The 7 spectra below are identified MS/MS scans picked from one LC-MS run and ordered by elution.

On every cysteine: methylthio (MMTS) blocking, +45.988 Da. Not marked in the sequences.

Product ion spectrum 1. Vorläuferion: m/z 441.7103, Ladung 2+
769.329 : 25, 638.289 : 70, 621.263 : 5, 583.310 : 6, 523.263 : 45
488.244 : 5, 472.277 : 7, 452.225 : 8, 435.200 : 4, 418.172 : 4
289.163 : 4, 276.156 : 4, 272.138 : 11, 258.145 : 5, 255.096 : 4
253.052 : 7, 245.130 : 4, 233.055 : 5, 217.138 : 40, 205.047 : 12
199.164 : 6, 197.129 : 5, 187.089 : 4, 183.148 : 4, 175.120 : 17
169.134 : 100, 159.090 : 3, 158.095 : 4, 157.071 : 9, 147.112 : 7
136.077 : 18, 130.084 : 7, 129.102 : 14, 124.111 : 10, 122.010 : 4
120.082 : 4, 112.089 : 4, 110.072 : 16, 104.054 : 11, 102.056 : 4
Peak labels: 175.12 -> y1 +R, 289.16 -> y2 +N, 452.23 -> y3 +Y, 523.26 -> y4 +A, 638.29 -> y5 +D, 769.33 -> y6 +M, 245.13 -> b2 +LM, 158.10 -> y1-17, 272.14 -> y2-17, 435.20 -> y3-17, 621.26 -> y5-17, 217.14 -> a2, 104.05 -> immonium M, 136.08 -> immonium Y
Suggested sequence: LMDAYNR 0.99
Formula: C37H59N11O12S; Matched intensity: 51%; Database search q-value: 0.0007

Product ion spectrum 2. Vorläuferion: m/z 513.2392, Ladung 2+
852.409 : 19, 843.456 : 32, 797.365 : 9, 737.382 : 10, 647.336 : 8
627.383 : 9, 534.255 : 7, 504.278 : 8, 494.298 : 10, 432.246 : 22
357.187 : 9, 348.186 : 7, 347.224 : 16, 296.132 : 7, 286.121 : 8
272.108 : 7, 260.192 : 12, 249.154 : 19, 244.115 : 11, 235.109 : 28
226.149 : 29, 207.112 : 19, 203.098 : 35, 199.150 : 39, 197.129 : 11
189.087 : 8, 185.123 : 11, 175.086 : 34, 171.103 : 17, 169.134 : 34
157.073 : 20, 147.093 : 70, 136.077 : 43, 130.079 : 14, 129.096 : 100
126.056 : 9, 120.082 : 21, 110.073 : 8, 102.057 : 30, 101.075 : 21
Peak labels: 348.19 -> y3 +SNK, 504.28 -> y5 +GV, 235.11 -> a2, 120.08 -> immonium F
Suggested sequence: DFQMGVSNK 0.90
Formula: C43H68N12O15S; Matched intensity: 8%; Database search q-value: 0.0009

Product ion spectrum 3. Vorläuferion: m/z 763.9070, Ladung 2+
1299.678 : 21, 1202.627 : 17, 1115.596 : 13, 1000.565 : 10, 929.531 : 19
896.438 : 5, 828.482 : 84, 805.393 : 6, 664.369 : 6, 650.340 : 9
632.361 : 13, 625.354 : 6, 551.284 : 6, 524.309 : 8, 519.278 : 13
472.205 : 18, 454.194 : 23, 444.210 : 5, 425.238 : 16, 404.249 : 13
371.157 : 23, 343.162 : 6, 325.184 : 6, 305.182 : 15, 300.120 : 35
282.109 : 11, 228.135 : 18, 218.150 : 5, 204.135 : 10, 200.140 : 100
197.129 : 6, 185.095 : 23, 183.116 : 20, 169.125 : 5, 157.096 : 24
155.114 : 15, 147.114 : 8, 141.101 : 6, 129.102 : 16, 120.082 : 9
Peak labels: 147.11 -> y1 +K, 204.14 -> y2 +G, 305.18 -> y3 +T, 404.25 -> y4 +V, 519.28 -> y5 +D, 632.36 -> y6 +L, 828.48 -> y8 +PV, 929.53 -> y9 +T, 1000.57 -> y10 +A, 1115.60 -> y11 +D, 1202.63 -> y12 +S, 1299.68 -> y13 +P, 650.34 -> y13(2+), 228.14 -> b2 +NL, 325.18 -> b3 +P, 129.10 -> y1-18, 200.14 -> a2, 197.13 -> int. PV, 282.11 -> int. PSD-18, 300.12 -> int. PSD, 371.16 -> int. PSDA, 425.24 -> int. PVLD, 472.21 -> int. PSDAT, 524.31 -> int. PVLDV, 625.35 -> int. PVLDVT
Suggested sequence: NLPSDATPVLDVTGK 0.99
Formula: C66H111N17O24; Matched intensity: 76%; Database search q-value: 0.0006

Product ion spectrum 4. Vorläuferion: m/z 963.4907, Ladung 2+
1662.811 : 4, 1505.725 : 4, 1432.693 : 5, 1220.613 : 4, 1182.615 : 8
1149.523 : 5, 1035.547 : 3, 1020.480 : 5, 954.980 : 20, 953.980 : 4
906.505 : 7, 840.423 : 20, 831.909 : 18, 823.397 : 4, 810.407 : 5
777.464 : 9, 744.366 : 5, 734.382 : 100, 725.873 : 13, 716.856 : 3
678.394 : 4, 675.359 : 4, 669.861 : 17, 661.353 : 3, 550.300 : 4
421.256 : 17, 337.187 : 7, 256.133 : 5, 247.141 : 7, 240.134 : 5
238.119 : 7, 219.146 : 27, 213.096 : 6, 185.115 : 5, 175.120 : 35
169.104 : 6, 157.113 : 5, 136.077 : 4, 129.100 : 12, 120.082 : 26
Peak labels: 175.12 -> y1 +R, 421.26 -> y3 +FV, 550.30 -> y4 +E, 678.39 -> y5 +K, 777.46 -> y6 +V, 906.51 -> y7 +E, 1035.55 -> y8 +E, 1182.62 -> y9 +F, 669.86 -> y10(2+) +R, 734.38 -> y11(2+) +E, 840.42 -> y13(2+) +PD, 247.14 -> b2 +FV, 744.37 -> b6, 1020.48 -> b8 +FE, 1149.52 -> b9 +E, 1505.73 -> b12 +VKE, 661.35 -> y10-17(2+), 725.87 -> y11-17(2+), 1662.81 -> y13-17, 831.91 -> y13-17(2+), 219.15 -> a2, 954.98 -> parent-17(2+), 120.08 -> immonium F
Suggested sequence: FVPDERFEEVKEFVR 0.99
Formula: C89H132N22O26; Matched intensity: 80%; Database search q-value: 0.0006

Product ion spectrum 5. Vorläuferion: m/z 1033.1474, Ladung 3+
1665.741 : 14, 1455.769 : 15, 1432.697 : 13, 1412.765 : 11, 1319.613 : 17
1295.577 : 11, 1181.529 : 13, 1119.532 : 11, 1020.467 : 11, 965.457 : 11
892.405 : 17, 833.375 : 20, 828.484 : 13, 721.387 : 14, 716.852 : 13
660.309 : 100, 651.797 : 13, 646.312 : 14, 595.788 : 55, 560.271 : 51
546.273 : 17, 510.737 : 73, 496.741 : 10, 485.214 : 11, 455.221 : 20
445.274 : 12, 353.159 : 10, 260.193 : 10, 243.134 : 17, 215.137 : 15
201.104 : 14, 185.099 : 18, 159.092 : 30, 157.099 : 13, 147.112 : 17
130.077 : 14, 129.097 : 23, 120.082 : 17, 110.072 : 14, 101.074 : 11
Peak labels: 147.11 -> y1 +K, 260.19 -> y2 +L, 445.27 -> y4 +NA, 721.39 -> y6 +FE, 965.46 -> y8 +ED, 1181.53 -> y10 +SE, 1295.58 -> y11 +N, 1665.74 -> y14 +PSW, 833.38 -> y14(2+), 243.13 -> b2 +IE, 892.41 -> b7, 1020.47 -> b8 +Q, 510.74 -> b8(2+), 1119.53 -> b9 +V, 560.27 -> b9(2+), 595.79 -> b10(2+) +A, 1319.61 -> b11 +E, 660.31 -> b11(2+), 1432.70 -> b12 +I, 716.85 -> b12(2+), 651.80 -> b11-17(2+), 215.14 -> a2, 485.21 -> int. PSWN, 110.07 -> immonium H, 120.08 -> immonium F, 159.09 -> immonium W
Suggested sequence: IENHFNHQVAEIPSWNSEEDFENALK 0.99
Formula: C137H197N37O46; Matched intensity: 75%; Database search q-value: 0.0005

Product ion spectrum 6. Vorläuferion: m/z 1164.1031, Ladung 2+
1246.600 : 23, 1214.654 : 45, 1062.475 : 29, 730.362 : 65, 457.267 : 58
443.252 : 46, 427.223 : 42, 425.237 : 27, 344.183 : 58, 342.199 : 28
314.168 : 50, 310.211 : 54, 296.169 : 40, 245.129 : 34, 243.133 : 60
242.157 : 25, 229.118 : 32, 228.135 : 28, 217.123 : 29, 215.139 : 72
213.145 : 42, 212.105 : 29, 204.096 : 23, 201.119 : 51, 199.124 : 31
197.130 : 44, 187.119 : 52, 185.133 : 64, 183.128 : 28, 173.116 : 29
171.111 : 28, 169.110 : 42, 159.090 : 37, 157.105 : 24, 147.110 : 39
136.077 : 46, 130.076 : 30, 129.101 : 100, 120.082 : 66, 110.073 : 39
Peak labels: 730.36 -> y6, 1062.48 -> y9 +SNM, 1246.60 -> y11 +AL, 215.14 -> b2 +IT, 457.27 -> b4 +LE, 129.10 -> y1-18, 197.13 -> b2-18, 310.21 -> b3-18, 344.18 -> int. TLE, 443.25 -> int. TLEV
Suggested sequence: ITLEVPSELVALSNMPVEEEK 0.90
Formula: C102H171N23O36S; Matched intensity: 33%; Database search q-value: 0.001

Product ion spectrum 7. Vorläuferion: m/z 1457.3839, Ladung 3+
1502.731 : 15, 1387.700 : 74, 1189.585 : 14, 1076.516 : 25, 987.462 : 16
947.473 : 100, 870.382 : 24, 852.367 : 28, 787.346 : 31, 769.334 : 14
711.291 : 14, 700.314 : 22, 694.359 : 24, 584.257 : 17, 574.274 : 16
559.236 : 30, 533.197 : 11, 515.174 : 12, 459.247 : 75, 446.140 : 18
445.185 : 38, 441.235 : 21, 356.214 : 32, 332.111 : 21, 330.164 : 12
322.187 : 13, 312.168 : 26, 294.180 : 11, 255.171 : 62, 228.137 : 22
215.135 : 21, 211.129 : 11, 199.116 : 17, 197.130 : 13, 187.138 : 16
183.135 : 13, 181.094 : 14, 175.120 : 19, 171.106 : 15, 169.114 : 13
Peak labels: 175.12 -> y1 +R, 322.19 -> y2 +F, 459.25 -> y3 +H, 574.27 -> y4 +D, 947.47 -> y7 +PYL, 1076.52 -> y8 +E, 1387.70 -> y11 +PTL, 694.36 -> y11(2+), 1502.73 -> y12 +D, 255.17 -> b2 +[+42.0106]-VL, 356.21 -> b3 +T, 700.31 -> b6 +DDN, 787.35 -> b7 +S, 441.24 -> y3-18, 769.33 -> b7-18, 870.38 -> b8-18, 330.16 -> int. LTD, 332.11 -> int. TDD, 584.26 -> int. PLEED
Suggested sequence: [+42.0106]-VLTDDNSTMAPLEEDVKTENIGLLNLDPTLEPYLDHFR 0.90
Formula: C192H301N47O67S; Matched intensity: 62%; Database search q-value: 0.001

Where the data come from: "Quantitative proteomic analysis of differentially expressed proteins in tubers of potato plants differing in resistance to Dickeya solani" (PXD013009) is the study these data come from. In terms of species, the sample is from Solanum tuberosum. The study compares tuber proteomes of potato cultivars and diploid Solanum hybrid clones that are highly resistant or susceptible to the soft-rot bacterium Dickeya solani. Tubers were wounded and inoculated with bacteria, mock-inoculated with water, or left intact, and sampled 8 hours later for label-free proteomics. Recorded for this sample: material: tuber tissue. Digestion protease: trypsin. Instrument = Q Exactive.